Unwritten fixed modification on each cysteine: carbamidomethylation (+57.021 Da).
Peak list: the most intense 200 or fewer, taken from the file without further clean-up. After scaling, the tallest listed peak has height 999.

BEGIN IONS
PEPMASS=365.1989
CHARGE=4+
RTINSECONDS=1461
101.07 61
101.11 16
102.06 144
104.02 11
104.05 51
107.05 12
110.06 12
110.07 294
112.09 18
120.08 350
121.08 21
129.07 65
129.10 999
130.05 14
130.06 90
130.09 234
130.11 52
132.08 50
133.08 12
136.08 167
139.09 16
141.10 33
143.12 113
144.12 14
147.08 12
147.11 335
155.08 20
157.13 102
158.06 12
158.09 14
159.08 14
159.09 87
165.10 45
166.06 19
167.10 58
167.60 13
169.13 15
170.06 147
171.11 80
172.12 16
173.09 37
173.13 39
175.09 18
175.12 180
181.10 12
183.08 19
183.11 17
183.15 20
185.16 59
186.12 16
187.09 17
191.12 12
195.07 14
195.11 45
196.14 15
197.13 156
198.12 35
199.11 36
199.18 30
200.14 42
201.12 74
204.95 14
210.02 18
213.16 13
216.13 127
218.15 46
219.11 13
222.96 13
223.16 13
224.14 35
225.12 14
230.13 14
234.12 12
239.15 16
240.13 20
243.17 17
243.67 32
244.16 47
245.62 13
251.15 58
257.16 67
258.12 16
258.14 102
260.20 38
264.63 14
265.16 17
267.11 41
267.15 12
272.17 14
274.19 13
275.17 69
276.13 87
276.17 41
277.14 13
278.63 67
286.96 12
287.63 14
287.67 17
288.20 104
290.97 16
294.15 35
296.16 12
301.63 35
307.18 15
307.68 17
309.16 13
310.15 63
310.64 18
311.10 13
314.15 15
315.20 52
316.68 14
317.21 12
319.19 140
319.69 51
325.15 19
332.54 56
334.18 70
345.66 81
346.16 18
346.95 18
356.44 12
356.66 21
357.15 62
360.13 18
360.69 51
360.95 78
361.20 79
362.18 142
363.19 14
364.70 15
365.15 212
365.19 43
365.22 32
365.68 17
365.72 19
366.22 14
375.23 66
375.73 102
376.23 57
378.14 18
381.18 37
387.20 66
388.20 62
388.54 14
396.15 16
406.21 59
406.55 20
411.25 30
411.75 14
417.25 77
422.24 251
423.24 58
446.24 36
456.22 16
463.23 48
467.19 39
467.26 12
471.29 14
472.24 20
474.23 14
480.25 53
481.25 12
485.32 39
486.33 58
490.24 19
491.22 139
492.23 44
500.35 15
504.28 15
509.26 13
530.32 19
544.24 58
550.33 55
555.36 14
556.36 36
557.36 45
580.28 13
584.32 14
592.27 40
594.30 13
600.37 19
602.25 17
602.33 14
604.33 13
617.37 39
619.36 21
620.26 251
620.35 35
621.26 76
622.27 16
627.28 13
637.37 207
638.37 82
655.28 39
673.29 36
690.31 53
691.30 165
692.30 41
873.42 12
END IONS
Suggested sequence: QIHEEALSKFQK, 99%
Modifications: none | Calculated monoisotopic mass: 1456.7674 Da | Matched intensity: 55% | Bonds covered: 8 of 11 | From protein: Presequence protease, mitochondrial (PITRM1, Q5JRX3) | Protein's organism: Homo sapiens | Measured neutral mass: 1456.766 Da | Order not fixed by the main ion series: Q1-I2, H3-E5
Peaks accounted for:
  101.07 a1
  101.11 Imm-K
  102.06 Imm-E
  110.07 Imm-H
  120.08 Imm-F
  121.08 Imm-F iso1
  129.10 y1-H2O
  130.09 y1-NH3
  147.11 y1
  173.13 internal LS-CO
  183.11 internal LS-H2O
  198.12 internal SK-H2O
  201.12 internal LS
  216.13 internal SK
  223.16 internal IH-CO
  224.14 b2-H2O
  225.12 b2-NH3
  245.62 b4-H2O++
  251.15 internal IH
  257.16 y2-H2O
  258.14 y2-NH3
  267.11 internal HE
  267.15 y4-NH3++
  275.17 y2
  276.13 internal FQ
  276.17 internal KF
  277.14 internal FQ iso1
  310.15 b5-H2O++
  319.19 y5++
  319.69 y5++ iso1
  345.66 b6-H2O++
  346.16 b6-NH3++
  360.69 parent-H2O++++
  360.95 parent-H2O++++ iso1
  361.20 b3-H2O
  362.18 b3-NH3
  363.19 b3-NH3 iso1
  375.73 y6++
  376.23 y6++ iso1
  378.14 internal HEE-H2O
  396.15 internal HEE
  406.21 y10+++
  406.55 y10+++ iso1
  411.25 y7++
  411.75 y7++ iso1
  422.24 y3
  423.24 y3 iso1
  467.19 internal HEEA
  490.24 b4-H2O
  491.22 b4-NH3
  492.23 b4-NH3 iso1
  550.33 y4
  619.36 y5-H2O
  620.26 b5-NH3
  621.26 b5-NH3 iso1
  622.27 b5-NH3 iso2
  637.37 y5
  638.37 y5 iso1
  690.31 b6-H2O
  691.30 b6-NH3
  692.30 b6-NH3 iso1

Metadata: The sample was sourced from Homo sapiens. Sample conditions: material: ejaculated spermatozoa. The protease used was trypsin. Fragmentation | HCD.